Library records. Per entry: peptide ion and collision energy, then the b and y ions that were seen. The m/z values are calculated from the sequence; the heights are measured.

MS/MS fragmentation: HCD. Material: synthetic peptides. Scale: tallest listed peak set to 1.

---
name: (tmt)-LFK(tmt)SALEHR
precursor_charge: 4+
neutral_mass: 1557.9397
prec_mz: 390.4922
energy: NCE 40
ions:
- [343.254, 1.00, "b1"]
- [175.119, 0.98, "y1"]
- [424.294, 0.79, "b3²⁺"]
- [312.178, 0.72, "y2"]
- [467.810, 0.58, "b4²⁺"]
- [441.220, 0.35, "y3"]
- [490.323, 0.26, "b2"]
- [554.305, 0.17, "y4"]
- [503.328, 0.14, "b5²⁺"]
- [156.593, 0.10, "y2²⁺"]
- [313.174, 0.10, "y5²⁺"]
- [625.342, 0.06, "y5"]
- [712.374, 0.04, "y6"]
- [277.656, 0.02, "y4²⁺"]
- [535.319, 0.01, "y7²⁺"]

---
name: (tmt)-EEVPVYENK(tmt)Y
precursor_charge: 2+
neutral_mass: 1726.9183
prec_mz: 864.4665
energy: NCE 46
ions:
- [488.255, 1.00, "b2"]
- [359.213, 0.85, "b1"]
- [587.324, 0.18, "b3"]
- [684.377, 0.06, "b4"]
- [539.339, 0.05, "y2"]
- [653.382, 0.04, "y3"]
- [782.425, 0.03, "y4"]
- [783.445, 0.03, "b5"]
- [945.488, 0.02, "y5"]
- [946.508, 0.01, "b6"]

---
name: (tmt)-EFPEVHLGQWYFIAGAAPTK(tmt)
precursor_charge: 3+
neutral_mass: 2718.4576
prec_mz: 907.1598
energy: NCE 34
ions:
- [574.376, 1.00, "y3"]
- [808.409, 0.68, "b11²⁺"]
- [633.838, 0.67, "b9²⁺"]
- [844.509, 0.59, "y7"]
- [484.756, 0.52, "b6²⁺"]
- [881.943, 0.51, "b12²⁺"]
- [773.472, 0.50, "y6"]
- [831.445, 0.48, "b5"]
- [645.413, 0.40, "y4"]
- [726.877, 0.32, "b10²⁺"]
- [732.377, 0.32, "b4"]
- [569.808, 0.27, "b8²⁺"]
- [376.276, 0.24, "y1"]
- [506.281, 0.22, "b2"]
- [541.298, 0.22, "b7²⁺"]
- [1104.661, 0.22, "y9"]
- [968.504, 0.21, "b6"]
- [938.485, 0.18, "b13²⁺"]
- [957.593, 0.18, "y8"]
- [1002.514, 0.09, "b15²⁺"]
- [716.450, 0.08, "y5"]

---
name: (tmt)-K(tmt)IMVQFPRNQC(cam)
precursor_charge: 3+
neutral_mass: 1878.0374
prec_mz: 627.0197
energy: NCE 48
ions:
- [416.280, 1.00, "b3²⁺"]
- [294.218, 0.81, "b1²⁺"]
- [350.760, 0.71, "b2²⁺"]
- [529.843, 0.57, "b5²⁺"]
- [465.814, 0.52, "b4²⁺"]
- [179.048, 0.30, "y1"]
- [587.428, 0.29, "b1"]
- [674.304, 0.26, "y5"]
- [831.553, 0.14, "b3"]
- [821.372, 0.11, "y6"]
- [700.512, 0.10, "b2"]
- [930.621, 0.07, "b4"]
- [421.150, 0.06, "y3"]
- [949.431, 0.06, "y7"]
- [1179.540, 0.05, "y9"]
- [307.107, 0.04, "y2"]
- [577.251, 0.04, "y4"]
- [603.378, 0.04, "b6²⁺"]
- [1048.499, 0.04, "y8"]
- [1058.680, 0.04, "b5"]
- [1292.624, 0.04, "y10"]
- [651.904, 0.02, "b7²⁺"]

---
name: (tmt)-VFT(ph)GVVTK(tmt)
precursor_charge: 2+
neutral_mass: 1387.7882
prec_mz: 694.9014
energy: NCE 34
ions:
- [732.482, 1.00, "y5"]
- [329.239, 0.87, "b1"]
- [376.276, 0.63, "y1"]
- [576.392, 0.61, "y3"]
- [477.323, 0.54, "y2"]
- [476.307, 0.41, "b2"]
- [675.460, 0.12, "y4"]
- [813.411, 0.09, "b5"]
- [912.479, 0.06, "b6"]
- [913.496, 0.04, "y6"]

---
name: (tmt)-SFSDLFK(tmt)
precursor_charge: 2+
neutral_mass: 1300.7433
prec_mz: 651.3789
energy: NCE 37
ions:
- [666.330, 1.00, "b4"]
- [636.428, 0.59, "y3"]
- [376.276, 0.45, "y1"]
- [317.202, 0.33, "b1"]
- [523.344, 0.32, "y2"]
- [779.414, 0.30, "b5"]
- [838.487, 0.19, "y5"]
- [926.482, 0.19, "b6"]
- [985.556, 0.17, "y6"]
- [464.271, 0.16, "b2"]
- [751.455, 0.14, "y4"]
- [551.303, 0.10, "b3"]